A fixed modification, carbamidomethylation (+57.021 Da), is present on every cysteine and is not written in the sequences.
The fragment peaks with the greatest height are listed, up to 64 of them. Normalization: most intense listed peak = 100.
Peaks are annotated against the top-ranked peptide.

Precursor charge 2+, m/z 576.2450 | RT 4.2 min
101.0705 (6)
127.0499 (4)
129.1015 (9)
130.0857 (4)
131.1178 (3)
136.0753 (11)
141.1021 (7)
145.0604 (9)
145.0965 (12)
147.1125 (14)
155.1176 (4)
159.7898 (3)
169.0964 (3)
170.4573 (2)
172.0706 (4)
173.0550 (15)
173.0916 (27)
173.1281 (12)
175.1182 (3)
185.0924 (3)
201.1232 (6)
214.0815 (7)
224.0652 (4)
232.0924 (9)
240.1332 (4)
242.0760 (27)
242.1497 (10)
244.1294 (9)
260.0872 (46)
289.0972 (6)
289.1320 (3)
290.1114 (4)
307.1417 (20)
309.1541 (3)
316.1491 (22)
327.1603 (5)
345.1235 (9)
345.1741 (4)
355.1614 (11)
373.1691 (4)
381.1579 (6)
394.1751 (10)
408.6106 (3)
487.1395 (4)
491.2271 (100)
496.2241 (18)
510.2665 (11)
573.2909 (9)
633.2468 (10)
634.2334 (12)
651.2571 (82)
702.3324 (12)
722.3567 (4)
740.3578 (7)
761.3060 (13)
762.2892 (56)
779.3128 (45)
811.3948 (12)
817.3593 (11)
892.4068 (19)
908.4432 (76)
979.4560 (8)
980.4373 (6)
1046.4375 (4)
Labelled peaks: y1 at 147.11, y2 at 307.14, y3 at 394.18, y4 at 491.23, y5 at 651.26, y6 at 779.31, y7 at 892.41, b2 at 173.06, b3 at 260.09, b4 at 373.17, y1-H2O at 129.10, y1-NH3 at 130.09, y2-H2O at 289.13, y5-H2O at 633.25, y5-NH3 at 634.23, y6-H2O at 761.31, y6-NH3 at 762.29, y6-H2O++ at 381.16, b3-H2O at 242.08, b4-H2O at 355.16, a2 at 145.06, a3 at 232.09, a4 at 345.17, SL-CO internal at 173.13, PS internal at 185.09, SL internal at 201.12, LQ internal at 242.15, QC internal at 289.10, CPS internal at 345.12, imm(Q) at 101.07
Sequences that fit:
  DGSLQCPSCK (99%)
Bonds covered: 8 of 9 | Precursor neutral mass: 1150.475 Da | Order not fixed by the main ion series: D1-G2

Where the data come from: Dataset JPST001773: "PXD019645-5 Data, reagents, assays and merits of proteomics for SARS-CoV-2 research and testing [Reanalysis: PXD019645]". Enzyme used for proteolysis: trypsin. For these measurements the instrument was Orbitrap Fusion Lumos.